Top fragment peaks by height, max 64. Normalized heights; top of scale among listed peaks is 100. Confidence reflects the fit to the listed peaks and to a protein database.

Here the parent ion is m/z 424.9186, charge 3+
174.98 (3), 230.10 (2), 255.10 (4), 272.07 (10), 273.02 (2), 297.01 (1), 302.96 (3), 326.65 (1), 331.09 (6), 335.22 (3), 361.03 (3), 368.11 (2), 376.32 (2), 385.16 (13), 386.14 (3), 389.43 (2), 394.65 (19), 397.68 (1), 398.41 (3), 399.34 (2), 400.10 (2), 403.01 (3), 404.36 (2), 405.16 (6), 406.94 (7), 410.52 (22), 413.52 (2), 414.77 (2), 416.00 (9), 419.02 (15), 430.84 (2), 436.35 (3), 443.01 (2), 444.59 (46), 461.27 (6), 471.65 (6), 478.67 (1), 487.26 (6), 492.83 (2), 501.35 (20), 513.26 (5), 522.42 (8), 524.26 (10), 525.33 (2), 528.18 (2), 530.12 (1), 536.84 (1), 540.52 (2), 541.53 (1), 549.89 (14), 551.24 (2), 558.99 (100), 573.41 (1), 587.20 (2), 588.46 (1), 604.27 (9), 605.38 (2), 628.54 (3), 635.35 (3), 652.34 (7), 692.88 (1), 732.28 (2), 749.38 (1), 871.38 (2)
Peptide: (tmt)-TLC(cam)QRLPR, 99%
Mods: a TMT 6/10/11-plex tag on the N-terminus and carbamidomethylation on C3 | Formula: C51[13C]4H98N17[15N]O14S | Calculated monoisotopic mass: 1271.7335 Da | Error: +0.4 ppm | Bond coverage: 5 of 7 | Protein: Ribosome biogenesis protein TSR1 (TSR1, Q07381) | Location: 241-248 | Residues the ladder does not order: L2-C3, Q4-R5
What each peak is:
174.98 3 y1
230.10 2 ?
255.10 4 y2-NH3
272.07 10 y2
273.02 2 ?
297.01 1 ?
302.96 3 ?
326.65 1 ?
331.09 6 b1
335.22 3 y5(2+)
361.03 3 ?
368.11 2 ?
376.32 2 ?
385.16 13 y3
386.14 3 y3 13C
389.43 2 ?
394.65 19 ?
397.68 1 ?
398.41 3 ?
399.34 2 ?
400.10 2 ?
403.01 3 ?
404.36 2 ?
405.16 6 ?
406.94 7 ?
410.52 22 ?
413.52 2 ?
414.77 2 ?
416.00 9 ?
419.02 15 prec-H2O(3+)
430.84 2 ?
436.35 3 ?
443.01 2 ?
444.59 46 b5(2+)
461.27 6 ?
471.65 6 y7(2+)
478.67 1 ?
487.26 6 ?
492.83 2 ?
501.35 20 b6(2+)
513.26 5 ?
522.42 8 ?
524.26 10 y4-NH3
525.33 2 y4-NH3 13C
528.18 2 ?
530.12 1 ?
536.84 1 ?
540.52 2 ?
541.53 1 ?
549.89 14 b7(2+)
551.24 2 ?
558.99 100 ?
573.41 1 ?
587.20 2 ?
588.46 1 ?
604.27 9 b3
605.38 2 b3 13C
628.54 3 ?
635.35 3 ?
652.34 7 y5-NH3
692.88 1 ?
732.28 2 ?
749.38 1 ?
871.38 2 ?

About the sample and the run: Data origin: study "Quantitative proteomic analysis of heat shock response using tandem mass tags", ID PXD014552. The sample under study is from Saccharomyces cerevisiae. Yeast proteome changes during the heat shock response were quantified with TMT 2-plex labelling to assess the precision of peptide-level quantitation using multinotch MS3. Each labelled mix combines two conditions, was fractionated by basic-pH reversed-phase chromatography, and was analysed as a series of fractions; three such experiments were run. Conditions of this sample: run type: fraction series; method: TMT 2-plex, multinotch SPS-MS3, Orbitrap Fusion; fraction: fraction 20. The fragment scans are low resolution (about ±0.5 m/z).